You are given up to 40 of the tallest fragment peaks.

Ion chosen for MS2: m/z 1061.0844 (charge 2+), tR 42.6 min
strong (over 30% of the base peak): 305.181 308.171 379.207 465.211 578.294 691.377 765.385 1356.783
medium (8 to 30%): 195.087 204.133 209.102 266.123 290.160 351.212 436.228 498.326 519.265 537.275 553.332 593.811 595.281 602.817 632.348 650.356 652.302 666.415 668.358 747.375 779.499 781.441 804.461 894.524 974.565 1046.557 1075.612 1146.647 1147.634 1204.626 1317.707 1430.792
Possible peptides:
* IGHAGTLDPLATGLLLIC(cam)TGK - 99%
Chemical formula: C94H161N25O28S
Theoretical neutral mass: 2120.1664 Da
Intensity explained: 84%
Backbone bonds with an ion: 16 of 20
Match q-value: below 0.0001
Precursor neutral mass: 2120.154 Da
Annotated peaks: 204.133 y2 +GK; 305.181 y3 +T; 465.211 y4 +C(cam); 578.294 y5 +I; 691.377 y6 +L; 804.461 y7 +L; 974.565 y9 +GL; 1075.612 y10 +T; 1146.647 y11 +A; 1356.783 y13 +PL; 308.171 b3 +IGH; 379.207 b4 +A; 436.228 b5 +G; 537.275 b6 +T; 650.356 b7 +L; 765.385 b8 +D; 1046.557 b11 +PLA; 1204.626 b13 +TG; 602.817 b13^2; 1317.707 b14 +L; 1430.792 b15 +L; 290.160 b3-18; 519.265 b6-18; 632.348 b7-18; 747.375 b8-18; 593.811 b13-18^2; 351.212 a4; 195.087 GH internal; 209.102 HA internal; 266.123 GHA internal; 553.332 PLATGL internal

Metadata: Material from Flavobacterium johnsoniae UW101 was analysed. Sample details: strain: UW101; material: soluble fraction; extract: SDS-PAGE gel bands, trypsin digest. Peptides were generated by digestion with trypsin. What were the spectra measured on? Orbitrap Fusion Lumos.